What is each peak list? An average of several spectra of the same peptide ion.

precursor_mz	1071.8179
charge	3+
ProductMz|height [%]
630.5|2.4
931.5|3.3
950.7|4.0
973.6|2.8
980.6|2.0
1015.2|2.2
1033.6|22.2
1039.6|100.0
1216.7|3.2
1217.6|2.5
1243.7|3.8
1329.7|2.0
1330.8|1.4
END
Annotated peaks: y6 630.5; y9 973.6; y11 1216.7; y12 1329.7; b8-H3PO4 931.5; b16-H3PO4++ 950.7; b21-H3PO4++ 1243.7; precursor-H3PO4+++ 1039.6; y11 isotope 1217.6; y12 isotope 1330.8
Assignment: KKDDDMS[Phospho]EPEEDEQKINEVEDGSLLLK (prob. 60%)

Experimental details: Sample origin: Plasmodium falciparum. Ions fragmented via CID. Expect fragment mass errors of up to 0.5 m/z.